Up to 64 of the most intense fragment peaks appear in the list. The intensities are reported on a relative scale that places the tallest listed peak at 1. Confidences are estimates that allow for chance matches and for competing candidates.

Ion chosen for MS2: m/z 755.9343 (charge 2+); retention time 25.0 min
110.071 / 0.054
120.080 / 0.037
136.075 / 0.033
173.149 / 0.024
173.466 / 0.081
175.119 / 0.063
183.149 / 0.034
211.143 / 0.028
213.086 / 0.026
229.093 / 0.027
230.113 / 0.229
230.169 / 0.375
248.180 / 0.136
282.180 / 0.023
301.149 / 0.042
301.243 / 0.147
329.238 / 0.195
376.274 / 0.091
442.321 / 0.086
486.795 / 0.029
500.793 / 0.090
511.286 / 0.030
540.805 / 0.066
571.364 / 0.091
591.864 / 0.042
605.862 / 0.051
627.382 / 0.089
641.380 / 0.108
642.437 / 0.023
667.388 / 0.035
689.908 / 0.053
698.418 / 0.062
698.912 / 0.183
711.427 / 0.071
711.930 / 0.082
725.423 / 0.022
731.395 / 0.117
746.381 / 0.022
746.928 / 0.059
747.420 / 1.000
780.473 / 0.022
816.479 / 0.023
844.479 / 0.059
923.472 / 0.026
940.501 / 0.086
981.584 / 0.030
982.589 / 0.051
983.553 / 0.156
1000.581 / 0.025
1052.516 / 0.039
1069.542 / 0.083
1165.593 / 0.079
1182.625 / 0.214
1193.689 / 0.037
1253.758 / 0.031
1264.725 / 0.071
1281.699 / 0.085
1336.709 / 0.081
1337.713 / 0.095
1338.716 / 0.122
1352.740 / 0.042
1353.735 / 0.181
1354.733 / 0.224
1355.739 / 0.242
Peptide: [TMT6plex]-VLEC[Carbamidomethyl]IRPLAPN
ID confidence: confident
Monoisotopic mass: 1509.8540 Da; Explained intensity: 62%; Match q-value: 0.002; From protein: trimethyllysine dioxygenase (CTHT_0067480, G0SGT3); Location: 96-106; Protein's organism: Chaetomium thermophilum; Neutral mass: 1509.854 Da; Order taken from the database: P7-L8
Identified fragments: internal PL-28 at 183.15, internal PL at 211.14, y2-17 at 213.09, y2 at 230.11, whole tag at 230.17, internal PLA at 282.18, y3 at 301.15, a1 at 301.24, b1 at 329.24, b2 at 442.32, b6^2+ at 500.79, y5 at 511.29, b7-17^2+ at 540.81, b3 at 571.36, b8^2+ at 605.86, b9^2+ at 641.38, y6 at 667.39, b10^2+ at 689.91, b4 at 731.40, precursor-18^2+ at 746.93, precursor-17^2+ at 747.42, y7 at 780.47, a5 at 816.48, b5 at 844.48, y8-17 at 923.47, y8 at 940.50, b6-17 at 983.55, b6 at 1000.58, y9-17 at 1052.52, y9 at 1069.54, y10-17 at 1165.59, y10 at 1182.63, b8-17 at 1193.69, b9-17 at 1264.73

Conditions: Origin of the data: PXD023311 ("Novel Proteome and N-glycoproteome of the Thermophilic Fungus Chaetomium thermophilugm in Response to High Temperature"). Sample: Thermochaetoides thermophila. Recorded for this sample: strain: CGMCC 3.17990; material: mycelium; medium: CCM medium; time: 3 days growth; temperature: 30, 50 and 55 °C mixed in one TMT set; fraction: 18. Digestion was done with trypsin. The peptide ions were fragmented by HCD; the mass spectrometer was Q Exactive Plus.